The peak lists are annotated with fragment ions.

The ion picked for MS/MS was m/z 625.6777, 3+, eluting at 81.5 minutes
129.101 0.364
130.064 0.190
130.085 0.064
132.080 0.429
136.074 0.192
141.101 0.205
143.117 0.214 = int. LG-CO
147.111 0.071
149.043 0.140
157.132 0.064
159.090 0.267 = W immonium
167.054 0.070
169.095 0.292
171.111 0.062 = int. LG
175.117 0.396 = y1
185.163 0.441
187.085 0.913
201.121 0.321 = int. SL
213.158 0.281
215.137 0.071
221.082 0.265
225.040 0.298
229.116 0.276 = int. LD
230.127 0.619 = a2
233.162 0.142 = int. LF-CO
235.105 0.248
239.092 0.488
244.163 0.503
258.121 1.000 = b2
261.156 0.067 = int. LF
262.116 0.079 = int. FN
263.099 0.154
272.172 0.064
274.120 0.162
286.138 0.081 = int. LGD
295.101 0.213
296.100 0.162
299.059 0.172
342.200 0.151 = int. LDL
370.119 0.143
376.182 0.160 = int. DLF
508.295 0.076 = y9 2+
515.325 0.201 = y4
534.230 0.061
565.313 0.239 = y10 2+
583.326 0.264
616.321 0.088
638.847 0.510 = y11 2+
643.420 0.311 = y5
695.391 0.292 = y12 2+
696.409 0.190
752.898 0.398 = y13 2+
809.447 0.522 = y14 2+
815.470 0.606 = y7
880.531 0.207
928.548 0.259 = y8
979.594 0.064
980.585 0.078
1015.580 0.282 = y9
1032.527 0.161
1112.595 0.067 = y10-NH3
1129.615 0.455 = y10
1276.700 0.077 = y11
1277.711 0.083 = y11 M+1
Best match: AWLDLFNSLGDKLQVR
P(correct): 0.99
Monoisotopic mass: 1874.0050 Da
Precursor error: +3.3 ppm
Explained intensity: 51%
Cleavages seen: 11 of 15
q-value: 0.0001
Precursor neutral mass: 1874.011 Da
Stretches of unproven order: A1-W2, G10-D11, L13-V15

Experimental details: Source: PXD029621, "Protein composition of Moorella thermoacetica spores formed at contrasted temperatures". The specimen is from Moorella thermoacetica ATCC 39073. The study asks how sporulation temperature affects the structure and protein composition of Moorella thermoacetica spores. Spores were produced at the optimal (55 °C) or low-limit (45 °C) temperature, and total spore protein extracts were compared by label-free shotgun proteomics on three biological replicates per temperature. Sample conditions: strain: ATCC 39073; material: spores; treatment: sporulation at 55 °C; medium: meat liver agar; extract: total spore protein extract. Protein digestion was performed with trypsin. How were the spectra acquired? On Exactive Plus, using HCD.